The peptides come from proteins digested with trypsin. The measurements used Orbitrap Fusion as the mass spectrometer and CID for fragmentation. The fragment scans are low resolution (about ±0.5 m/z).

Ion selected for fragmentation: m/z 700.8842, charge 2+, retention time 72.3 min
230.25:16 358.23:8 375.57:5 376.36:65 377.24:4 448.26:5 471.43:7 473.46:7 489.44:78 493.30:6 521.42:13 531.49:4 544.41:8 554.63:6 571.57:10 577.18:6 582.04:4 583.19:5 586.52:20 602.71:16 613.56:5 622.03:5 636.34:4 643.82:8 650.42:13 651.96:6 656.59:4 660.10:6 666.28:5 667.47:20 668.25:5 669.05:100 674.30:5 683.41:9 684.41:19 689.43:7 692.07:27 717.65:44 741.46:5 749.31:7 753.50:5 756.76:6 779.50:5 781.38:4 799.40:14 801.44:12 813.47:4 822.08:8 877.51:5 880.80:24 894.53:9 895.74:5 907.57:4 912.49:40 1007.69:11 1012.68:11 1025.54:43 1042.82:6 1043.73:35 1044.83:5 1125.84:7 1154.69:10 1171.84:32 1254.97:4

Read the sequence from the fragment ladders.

The precursor sits at m/z 700.8842 with charge 2+, so the neutral mass is 1399.754 Da.

The y ions, taken from the C-terminus, build up from water plus a proton (19.018):
y1 376.36: +357.34 = K(+229.16)
y2 489.44: +113.08 = L/I
y3 602.71: +113.27 = L/I
y4 717.65: +114.94 = D
y5 880.80: +163.15 = Y
y6 1043.73: +162.93 = Y
y7 1171.84: +128.11 = Q
End of the y ladder to MH+: 228.92 = a gap that may be D + N, or Q + T (this step gives no order)

b series, read from the N-terminus, beginning at a proton (1.007):
b2 230.25: +229.24 = a gap that may be D + N, or Q + T (this step gives no order)
b3 358.23: +127.98 = Q
b4 521.42: +163.19 = Y
b5 684.41: +162.99 = Y
b6 799.40: +114.99 = D
b7 912.49: +113.09 = L/I
b8 1025.54: +113.05 = L/I
Going from the last b ion to the whole peptide (MH+ minus water): 357.21 = K(+229.16)

Putting the steps together: (229.24 Da)QYYDLLK[+229.1629]. This is not a full sequence. L = Leu or Ile.

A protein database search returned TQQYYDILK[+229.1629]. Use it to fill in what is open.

TQ weighs 229.106, for the gap of 229.24.
The peptide's calculated mass is 1399.755 Da.

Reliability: confident, 99%
Fragment matches: {"376.36": "y1", "489.44": "y2", "602.71": "y3", "717.65": "y4", "880.80": "y5", "1043.73": "y6", "1171.84": "y7", "586.52": "y7^2+", "650.42": "y8^2+", "230.25": "b2", "358.23": "b3", "521.42": "b4", "684.41": "b5", "799.40": "b6", "912.49": "b7", "1025.54": "b8", "471.43": "y2-H2O", "1154.69": "y7-NH3", "667.47": "b5-NH3", "781.38": "b6-H2O", "894.53": "b7-H2O", "1007.69": "b8-H2O", "692.07": "p-H2O^2+", "377.24": "y1 M+1", "1044.83": "y6 M+1"}